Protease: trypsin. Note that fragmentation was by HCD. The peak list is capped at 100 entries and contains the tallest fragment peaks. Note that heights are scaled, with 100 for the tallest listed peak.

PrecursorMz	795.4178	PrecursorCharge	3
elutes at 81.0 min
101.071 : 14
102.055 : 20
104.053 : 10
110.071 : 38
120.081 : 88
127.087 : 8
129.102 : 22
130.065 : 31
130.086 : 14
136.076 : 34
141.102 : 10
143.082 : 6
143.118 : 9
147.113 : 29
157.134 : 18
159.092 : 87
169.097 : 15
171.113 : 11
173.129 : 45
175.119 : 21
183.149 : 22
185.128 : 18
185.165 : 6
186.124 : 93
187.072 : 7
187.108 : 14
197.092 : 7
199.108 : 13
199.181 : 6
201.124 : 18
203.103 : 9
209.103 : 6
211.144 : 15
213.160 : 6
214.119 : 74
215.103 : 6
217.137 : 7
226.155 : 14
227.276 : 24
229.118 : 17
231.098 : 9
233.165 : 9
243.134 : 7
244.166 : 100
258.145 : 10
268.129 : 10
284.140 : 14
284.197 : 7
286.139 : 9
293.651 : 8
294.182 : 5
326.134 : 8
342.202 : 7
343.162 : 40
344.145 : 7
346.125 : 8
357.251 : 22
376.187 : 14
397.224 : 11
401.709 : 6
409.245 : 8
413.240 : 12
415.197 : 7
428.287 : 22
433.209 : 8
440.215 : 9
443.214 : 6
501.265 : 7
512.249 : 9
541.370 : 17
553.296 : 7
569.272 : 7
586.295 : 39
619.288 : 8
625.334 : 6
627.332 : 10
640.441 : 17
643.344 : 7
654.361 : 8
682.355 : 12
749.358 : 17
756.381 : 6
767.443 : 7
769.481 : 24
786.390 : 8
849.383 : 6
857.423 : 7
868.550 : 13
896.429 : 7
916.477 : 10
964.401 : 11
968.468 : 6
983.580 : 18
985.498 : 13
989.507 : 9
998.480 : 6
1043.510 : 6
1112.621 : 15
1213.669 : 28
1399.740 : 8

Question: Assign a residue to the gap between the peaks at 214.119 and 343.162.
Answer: Taking the difference yields 129.043, in agreement with glutamate (E), residue mass 129.043.

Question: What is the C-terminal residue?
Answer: That is lysine (K).

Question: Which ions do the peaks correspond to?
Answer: 147.113: y1+, 244.166: y2+, 357.251: y3+, 428.287: y4+, 541.370: y5+, 640.441: y6+, 769.481: y7+, 868.550: y8+, 983.580: y9+, 1112.621: y10+, 1213.669: y11+, 1399.740: y12+, 916.477: y16++, 214.119: b2+, 343.162: b3+, 440.215: b4+, 553.296: b5+, 985.498: b9+, 129.102: y1-H2O+, 130.086: y1-NH3+, 226.155: y2-H2O+, 197.092: b2-NH3+, 326.134: b3-NH3+, 968.468: b9-NH3+, 186.124: a2+, 157.134: int. IA-CO, 171.113: int. PT-CO, 183.149: int. PL-CO, 185.128: int. IA, 185.165: int. VI-CO, 187.108: int. DV-CO, 199.108: int. PT, 201.124: int. VE-CO, 203.103: int. TE-CO, 211.144: int. PL, 213.160: int. VI, 215.103: int. DV, 229.118: int. VE, 231.098: int. TE, 268.129: int. PTS-H2O, 284.197: int. VIA, 286.139: int. PTS, 342.202: int. EVI, 344.145: int. EDV, 346.125: int. TED, 409.245: int. PLPT, 413.240: int. EVIA, 433.209: int. PTSF, 443.214: int. DVEV, 619.288: int. PTSFW, 643.344: int. PLPTSF, 102.055: imm(E), 120.081: imm(F), 159.092: imm(W)

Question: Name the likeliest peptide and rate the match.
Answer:
1) NVEPLPTSFWTEDVEVIALPK - very high, 99%

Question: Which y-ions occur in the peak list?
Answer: y1, y2, y3, y4, y5, y6, y7, y8, y9, y10, y11, y12 and y16.

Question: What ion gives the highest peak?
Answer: Ion y2+ is the peak at m/z 244.166: the last 2 residues (PK), charge 1+.

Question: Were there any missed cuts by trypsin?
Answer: None present.

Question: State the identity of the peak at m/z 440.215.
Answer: What appears at m/z 440.215 is b4+, namely the first 4 residues (NVEP), charge 1+.